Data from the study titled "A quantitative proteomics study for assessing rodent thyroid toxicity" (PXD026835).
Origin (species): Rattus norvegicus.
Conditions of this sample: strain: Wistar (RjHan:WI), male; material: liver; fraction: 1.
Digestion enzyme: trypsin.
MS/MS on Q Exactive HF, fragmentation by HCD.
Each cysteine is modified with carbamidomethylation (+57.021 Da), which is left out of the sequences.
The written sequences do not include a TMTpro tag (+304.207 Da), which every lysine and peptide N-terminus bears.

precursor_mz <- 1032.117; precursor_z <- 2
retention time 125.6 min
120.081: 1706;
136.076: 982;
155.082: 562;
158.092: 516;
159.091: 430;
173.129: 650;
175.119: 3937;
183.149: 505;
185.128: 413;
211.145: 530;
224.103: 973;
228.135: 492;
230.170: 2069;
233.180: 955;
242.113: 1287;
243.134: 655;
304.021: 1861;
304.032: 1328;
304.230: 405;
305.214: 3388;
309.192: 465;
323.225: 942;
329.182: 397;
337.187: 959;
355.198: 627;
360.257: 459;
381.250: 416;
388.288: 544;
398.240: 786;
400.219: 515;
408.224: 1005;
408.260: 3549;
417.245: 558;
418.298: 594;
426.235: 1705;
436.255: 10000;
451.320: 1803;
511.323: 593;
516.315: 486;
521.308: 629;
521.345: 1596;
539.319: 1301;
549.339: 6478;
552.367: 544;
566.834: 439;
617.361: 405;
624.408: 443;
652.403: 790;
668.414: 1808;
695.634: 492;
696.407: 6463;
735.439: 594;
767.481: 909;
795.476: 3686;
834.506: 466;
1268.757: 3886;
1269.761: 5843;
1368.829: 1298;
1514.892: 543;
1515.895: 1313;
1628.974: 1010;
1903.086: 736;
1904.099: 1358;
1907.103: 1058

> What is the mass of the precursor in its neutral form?
The m/z less the proton mass (1.00728), all multiplied by 2, is 2062.219 Da.

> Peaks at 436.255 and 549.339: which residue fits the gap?
Subtraction gives 113.084, which matches the residue mass of leucine or isoleucine (L/I) (113.084).

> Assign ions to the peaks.
175.119 -> y1 +R, 417.245 -> y3 +LE, 516.315 -> y4 +V, 617.361 -> y5 +T, 1268.757 -> y12, 1514.892 -> y14 +FV, 436.255 -> b1 +M, 549.339 -> b2 +I, 696.407 -> b3 +F, 795.476 -> b4 +V, 158.092 -> y1-NH3, 400.219 -> y3-NH3, 1628.974 -> b13-H2O, 408.260 -> a1, 521.345 -> a2, 668.414 -> a3, 767.481 -> a4, 155.082 -> internal-PG, 185.128 -> internal-IA, 224.103 -> internal-PGS-H2O, 242.113 -> internal-PGS, 243.134 -> internal-LE, 329.182 -> internal-GSIA, 355.198 -> internal-PGSI, 426.235 -> internal-PGSIA, 539.319 -> internal-PGSIAL, 120.081 -> imm(F), 305.214 -> whole tag, 1269.761 -> y12 isotope

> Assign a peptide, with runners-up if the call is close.
MIFVPGSIALLTVLER (99%)